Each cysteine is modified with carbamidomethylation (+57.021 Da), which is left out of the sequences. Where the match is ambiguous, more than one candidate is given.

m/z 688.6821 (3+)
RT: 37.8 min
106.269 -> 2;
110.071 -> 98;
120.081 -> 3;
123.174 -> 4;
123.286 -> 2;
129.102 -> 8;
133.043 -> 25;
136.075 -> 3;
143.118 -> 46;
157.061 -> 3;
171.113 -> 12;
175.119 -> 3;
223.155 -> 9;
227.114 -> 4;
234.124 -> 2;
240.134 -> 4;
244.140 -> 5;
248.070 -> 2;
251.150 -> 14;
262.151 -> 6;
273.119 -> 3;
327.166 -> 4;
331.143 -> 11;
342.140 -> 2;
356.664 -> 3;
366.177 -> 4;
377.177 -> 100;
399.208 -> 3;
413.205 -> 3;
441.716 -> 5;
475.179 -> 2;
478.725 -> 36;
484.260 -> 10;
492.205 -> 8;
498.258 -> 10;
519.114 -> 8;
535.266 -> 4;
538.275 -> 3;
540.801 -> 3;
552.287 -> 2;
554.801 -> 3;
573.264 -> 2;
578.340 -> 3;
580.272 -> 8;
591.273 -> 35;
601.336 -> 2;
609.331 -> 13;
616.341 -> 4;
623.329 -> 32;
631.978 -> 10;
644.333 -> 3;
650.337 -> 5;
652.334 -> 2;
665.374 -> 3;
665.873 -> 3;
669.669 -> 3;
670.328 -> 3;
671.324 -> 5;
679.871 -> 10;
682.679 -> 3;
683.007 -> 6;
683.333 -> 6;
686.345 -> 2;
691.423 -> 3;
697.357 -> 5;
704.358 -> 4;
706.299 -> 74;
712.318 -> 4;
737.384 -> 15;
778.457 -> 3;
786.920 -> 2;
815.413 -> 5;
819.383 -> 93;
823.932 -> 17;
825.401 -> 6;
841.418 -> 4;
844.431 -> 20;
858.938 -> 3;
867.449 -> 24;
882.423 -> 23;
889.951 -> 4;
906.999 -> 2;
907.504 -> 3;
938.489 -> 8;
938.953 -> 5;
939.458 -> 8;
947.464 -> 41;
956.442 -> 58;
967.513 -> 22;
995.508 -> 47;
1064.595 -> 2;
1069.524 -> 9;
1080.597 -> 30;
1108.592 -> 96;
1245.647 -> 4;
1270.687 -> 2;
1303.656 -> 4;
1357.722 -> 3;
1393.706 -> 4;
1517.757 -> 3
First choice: GLCSPRPNILHLDVDSRD
Probability correct: 99%
Modifications: only the fixed ones
Elemental formula: C86H142N28O29S
Precursor error: +1.3 ppm
Backbone bonds with an ion: 13 of 17
Organism: Homo sapiens
Residues whose order the peaks leave open: P5-R6, P7-N8, S16-D18
Peak assignments:
  110.071 immonium H
  133.043 immonium C(cam)
  143.118 a2
  171.113 b2
  223.155 int. LH-28
  244.140 int. SR
  248.070 int. CS
  251.150 int. LH
  273.119 y2-17
  327.166 b6-18(2+)
  331.143 b3
  366.177 int. HLD
  377.177 y3
  441.716 b8(2+)
  475.179 y4-17
  478.725 y8(2+)
  492.205 y4
  498.258 b9(2+)
  535.266 y9(2+)
  554.801 b10(2+)
  573.264 y5-18
  578.340 int. PRPNI
  591.273 y5
  623.329 b11(2+)
  631.978 y16(3+)
  669.669 y17(3+)
  671.324 b6
  679.871 b12(2+)
  682.679 precursor-18(3+)
  683.007 precursor-17(3+)
  691.423 int. PRPNIL
  697.357 y12(2+)
  706.299 y6
  737.384 b13(2+)
  786.920 b14(2+)
  815.413 y14-17(2+)
  819.383 y7
  823.932 y14(2+)
  844.431 b15(2+)
  858.938 y15-17(2+)
  867.449 y15(2+)
  882.423 b8
  938.953 y16-17(2+)
  939.458 y16-17(2+) isotope
  947.464 y16(2+)
  956.442 y8
  967.513 a9
  995.508 b9
  1069.524 y9
  1080.597 a10
  1108.592 b10
  1245.647 b11
  1393.706 y12

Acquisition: Sample source (organism): Homo sapiens. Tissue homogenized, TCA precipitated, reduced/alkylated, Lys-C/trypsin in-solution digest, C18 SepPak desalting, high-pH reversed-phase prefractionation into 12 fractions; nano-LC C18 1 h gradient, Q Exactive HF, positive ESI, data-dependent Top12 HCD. Proteolysis: trypsin. The method of fragmentation was HCD.